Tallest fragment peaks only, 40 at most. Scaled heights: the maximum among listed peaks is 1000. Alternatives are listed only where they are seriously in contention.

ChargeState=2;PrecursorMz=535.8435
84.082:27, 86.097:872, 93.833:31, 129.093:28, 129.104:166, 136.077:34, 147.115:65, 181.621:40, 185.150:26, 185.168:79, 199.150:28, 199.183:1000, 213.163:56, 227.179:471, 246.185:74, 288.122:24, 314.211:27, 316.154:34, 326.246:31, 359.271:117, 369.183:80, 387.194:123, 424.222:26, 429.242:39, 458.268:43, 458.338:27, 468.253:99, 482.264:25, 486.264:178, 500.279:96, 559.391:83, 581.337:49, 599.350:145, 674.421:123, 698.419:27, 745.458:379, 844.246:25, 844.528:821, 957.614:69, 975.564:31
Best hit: IIVADTVIVK
Conf.: very high
Modified residues: none; Bonds covered: 9 of 9; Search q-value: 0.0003; Precursor neutral mass: 1069.672 Da; Order taken from the database: none
Fragment ions:
y1	147.115
y2	246.185
y3	359.271
y4	458.338
y5	559.391
y6	674.421
y7	745.458
y8	844.528
y9	957.614
b2	227.179
b3	326.246
y1-18	129.104
a2	199.183
internal-IV-28	185.168
internal-IV	213.163
internal-ADT	288.122
internal-TVI	314.211
internal-DTV	316.154
internal-VADT	387.194
internal-DTVI	429.242
imm K-17	84.082
imm L/I	86.097

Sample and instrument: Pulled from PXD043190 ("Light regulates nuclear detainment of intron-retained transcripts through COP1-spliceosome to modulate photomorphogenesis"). The origin of the sample is Arabidopsis thaliana. Sample details: genotype: DCS3 overexpression (HA tag); treatment: immunoprecipitation bait DCS3 (HA tag). Proteolytic enzyme: trypsin. Instrument: Orbitrap Fusion (fragmentation by HCD).